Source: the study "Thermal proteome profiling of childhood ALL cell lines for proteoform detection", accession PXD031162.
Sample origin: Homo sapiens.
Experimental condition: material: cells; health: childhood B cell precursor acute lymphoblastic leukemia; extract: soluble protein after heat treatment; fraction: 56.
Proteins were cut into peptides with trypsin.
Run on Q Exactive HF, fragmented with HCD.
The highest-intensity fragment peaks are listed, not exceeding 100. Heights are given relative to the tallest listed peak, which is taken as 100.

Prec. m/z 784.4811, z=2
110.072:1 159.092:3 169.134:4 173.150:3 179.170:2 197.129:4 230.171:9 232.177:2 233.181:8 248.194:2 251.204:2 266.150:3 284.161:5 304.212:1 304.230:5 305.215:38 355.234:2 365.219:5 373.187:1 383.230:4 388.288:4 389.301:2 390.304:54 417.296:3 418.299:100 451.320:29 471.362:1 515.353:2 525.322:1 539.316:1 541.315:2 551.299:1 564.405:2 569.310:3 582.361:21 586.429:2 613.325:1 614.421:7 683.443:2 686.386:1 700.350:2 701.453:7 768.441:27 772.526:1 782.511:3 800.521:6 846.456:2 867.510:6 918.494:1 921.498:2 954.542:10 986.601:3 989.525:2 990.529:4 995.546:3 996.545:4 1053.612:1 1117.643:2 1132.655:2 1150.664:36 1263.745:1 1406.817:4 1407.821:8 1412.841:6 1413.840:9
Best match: (+304.21)-IPVSVWMK(+304.21)
Assignment confidence: very strong
Modified residues: a TMTpro tag on the N-terminus and a TMTpro tag on K8; Monoisotopic mass: 1566.9453 Da; Matched intensity: 79%; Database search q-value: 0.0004; Neutral mass: 1566.948 Da; Residues whose order the peaks leave open: none
Peaks accounted for: 451.320 y1 | 582.361 y2 | 768.441 y3 | 867.510 y4 | 954.542 y5 | 1053.612 y6 | 1150.664 y7 | 418.299 b1 | 515.353 b2 | 614.421 b3 | 701.453 b4 | 800.521 b5 | 986.601 b6 | 1117.643 b7 | 1132.655 y7-H2O | 683.443 b4-H2O | 782.511 b5-H2O | 390.304 a1 | 586.429 a3 | 772.526 a5 | 169.134 PV-CO internal | 197.129 PV internal | 266.150 PVS-H2O internal | 284.161 PVS internal | 373.187 SVW internal | 383.230 PVSV internal | 569.310 PVSVW internal | 700.350 PVSVWM internal | 159.092 immonium W | 305.215 whole tag